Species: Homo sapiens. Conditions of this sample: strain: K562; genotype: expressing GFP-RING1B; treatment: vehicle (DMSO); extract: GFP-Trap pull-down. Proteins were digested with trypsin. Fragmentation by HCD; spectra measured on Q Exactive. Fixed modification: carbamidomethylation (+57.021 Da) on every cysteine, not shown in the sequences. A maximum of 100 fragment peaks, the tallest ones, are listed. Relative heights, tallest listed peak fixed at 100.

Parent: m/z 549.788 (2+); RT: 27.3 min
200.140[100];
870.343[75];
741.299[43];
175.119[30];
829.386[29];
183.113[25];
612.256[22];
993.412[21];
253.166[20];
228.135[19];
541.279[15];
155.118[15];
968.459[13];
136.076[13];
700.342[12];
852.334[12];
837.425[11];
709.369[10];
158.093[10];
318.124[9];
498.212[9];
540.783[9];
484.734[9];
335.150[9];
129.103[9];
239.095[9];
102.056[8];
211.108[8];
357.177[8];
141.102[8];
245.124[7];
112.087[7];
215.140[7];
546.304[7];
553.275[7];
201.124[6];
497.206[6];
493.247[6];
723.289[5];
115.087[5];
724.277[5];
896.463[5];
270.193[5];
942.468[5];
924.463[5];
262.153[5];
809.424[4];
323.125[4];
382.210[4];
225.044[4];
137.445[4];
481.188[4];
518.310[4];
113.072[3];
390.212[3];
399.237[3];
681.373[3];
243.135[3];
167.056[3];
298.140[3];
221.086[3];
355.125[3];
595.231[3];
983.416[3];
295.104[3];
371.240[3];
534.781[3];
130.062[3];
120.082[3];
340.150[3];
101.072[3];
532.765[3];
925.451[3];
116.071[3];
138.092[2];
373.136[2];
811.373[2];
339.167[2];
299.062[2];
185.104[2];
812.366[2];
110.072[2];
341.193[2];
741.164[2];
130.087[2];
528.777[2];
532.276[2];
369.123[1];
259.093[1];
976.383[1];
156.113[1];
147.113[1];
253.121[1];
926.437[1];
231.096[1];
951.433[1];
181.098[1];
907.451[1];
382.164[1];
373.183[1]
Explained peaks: 175.119: y1, 829.386: y6, 253.166: b2-NH3, 541.279: precursor-NH3++, 968.459: y7-NH3, 136.076: immonium Y, 700.342: y5, 837.425: b6, 709.369: b5, 158.093: y1-NH3, 540.783: precursor-H2O++, 484.734: y7-NH3++, 102.056: immonium E, 245.124: y2-NH3, 112.087: immonium R-NH3, 546.304: b4, 553.275: y4, 493.247: y7++, 896.463: a7, 270.193: b2, 924.463: b7, 262.153: y2, 382.210: b3-NH3, 518.310: a4, 390.212: y3, 399.237: b3, 681.373: a5, 371.240: a3, 120.082: immonium F, 101.072: immonium Q, 811.373: y6-H2O, 812.366: y6-NH3, 373.183: y3-NH3
Candidates, best first:
  IREFYQSR | 0.99
Modifications: none
Bonds covered: 7 of 7
Protein match: Polycomb group RING finger protein 1 (PCGF1, Q9BSM1)
Residues: 123-130
Protein's organism: Homo sapiens
Measured neutral mass: 1097.561 Da
Order taken from the database: none